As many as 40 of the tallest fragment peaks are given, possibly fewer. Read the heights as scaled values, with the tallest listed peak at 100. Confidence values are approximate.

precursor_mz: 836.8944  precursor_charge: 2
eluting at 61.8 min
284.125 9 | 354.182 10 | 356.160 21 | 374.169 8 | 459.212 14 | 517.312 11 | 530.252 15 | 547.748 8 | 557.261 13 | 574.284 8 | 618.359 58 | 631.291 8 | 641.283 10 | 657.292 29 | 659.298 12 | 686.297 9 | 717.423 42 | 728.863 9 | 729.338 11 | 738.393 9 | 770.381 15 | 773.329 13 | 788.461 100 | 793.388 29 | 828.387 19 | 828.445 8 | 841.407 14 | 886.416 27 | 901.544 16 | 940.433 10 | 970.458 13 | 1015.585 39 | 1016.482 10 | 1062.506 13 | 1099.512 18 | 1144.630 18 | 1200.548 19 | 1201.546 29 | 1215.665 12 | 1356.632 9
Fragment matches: y5 at 657.29 | b4-H2O at 356.16 | precursor-NH3++ at 828.39 | y10 at 1200.55 | y9 at 1099.51 | y6 at 770.38 | y7 at 841.41 | internal VTEE at 459.21 | b6-NH3 at 557.26 | y8 at 970.46 | y13++ at 729.34 | b10 at 1016.48 | b7-NH3 at 686.30 | y12 at 1356.63 | b6 at 574.28 | b4 at 374.17
Match: NTTGVTEEALKEFSM[Oxidation] (firm)
PTMs: oxidation on M15
Theoretical neutral mass: 1671.7662 Da
Precursor error: +4.8 ppm
Matched intensity: 31%
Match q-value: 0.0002
Protein match: Spectrin alpha chain, non-erythrocytic 1 (SPTAN1, Q13813)
Organism: Homo sapiens
Observed mass: 1671.774 Da

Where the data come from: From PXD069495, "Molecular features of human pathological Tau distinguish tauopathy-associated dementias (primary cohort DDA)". Sample source (organism): Homo sapiens. Recorded for this sample: material: cerebral cortex; clinical group: Alzheimer disease; extract: sarkosyl-insoluble fraction. The protease here was trypsin. Recorded on timsTOF Pro.